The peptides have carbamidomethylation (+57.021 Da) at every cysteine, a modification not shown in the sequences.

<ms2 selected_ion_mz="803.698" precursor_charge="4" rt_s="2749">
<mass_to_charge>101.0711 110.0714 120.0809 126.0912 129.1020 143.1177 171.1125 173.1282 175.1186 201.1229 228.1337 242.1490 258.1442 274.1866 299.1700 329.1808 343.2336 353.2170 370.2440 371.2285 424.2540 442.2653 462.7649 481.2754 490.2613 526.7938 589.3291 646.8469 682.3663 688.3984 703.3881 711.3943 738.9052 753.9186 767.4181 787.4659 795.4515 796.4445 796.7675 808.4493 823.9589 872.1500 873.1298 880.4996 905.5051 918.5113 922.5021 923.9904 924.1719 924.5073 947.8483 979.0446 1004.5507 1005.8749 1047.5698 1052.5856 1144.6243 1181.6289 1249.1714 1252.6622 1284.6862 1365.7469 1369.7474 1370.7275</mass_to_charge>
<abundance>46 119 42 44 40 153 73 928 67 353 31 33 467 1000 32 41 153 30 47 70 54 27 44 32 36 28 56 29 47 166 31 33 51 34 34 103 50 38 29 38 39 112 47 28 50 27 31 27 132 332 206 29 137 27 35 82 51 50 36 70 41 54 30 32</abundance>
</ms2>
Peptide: TVGIAGVGK(ac)VGHHLVEHLLAEGAHVVVTDVR, probability 99%
Formula: C143H235N43O41 | Monoisotopic mass: 3210.7626 Da | Explained intensity: 85% | Bond coverage: 20 of 30 | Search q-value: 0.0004 | Protein match: Valine dehydrogenase (vdh, Q06539) | Protein positions: 186-216 | Taxon: Streptomyces coelicolor | Measured neutral mass: 3210.763 Da | Order taken from the database: T1-V2, G6-V7, G8-H12, V15-E16, H17-L18, G22-A23, T28-D29
Peaks accounted for: Imm-H at 110.0714, Imm-K(ac)-17 at 126.0912, Imm-K(ac) at 143.1177, int(GI) at 171.1125, a2 at 173.1282, y1 at 175.1186, b2 at 201.1229, int(GK(ac)) at 228.1337, int(GIA) at 242.1490, b3 at 258.1442, y2 at 274.1866, int(GIAG) at 299.1700, a4 at 343.2336, b4-18 at 353.2170, b4 at 371.2285, b5-18 at 424.2540, b5 at 442.2653, y8^2 at 462.7649, b6-18 at 481.2754, y4 at 490.2613, y10^2 at 526.7938, y5 at 589.3291, y6 at 688.3984, y7 at 787.4659, y15^2 at 808.4493, y24^3 at 872.1500, y17^2 at 922.5021, y26^3 at 924.1719, y26^3 13C at 924.5073, y27^3 at 947.8483, y18^2 at 979.0446, y29^3 at 1004.5507, y19^2 at 1047.5698, y10 at 1052.5856, b23^2 at 1144.6243, y11 at 1181.6289, y12 at 1252.6622, y13 at 1365.7469

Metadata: The biological source of the sample is Streptomyces coelicolor. Sample details: strain: M145; material: mycelium cells; medium: TSB with 50 mM glucose; time: log phase, 2 days. The digestion used trypsin. Fragmentation by HCD; spectra measured on Q Exactive HF-X.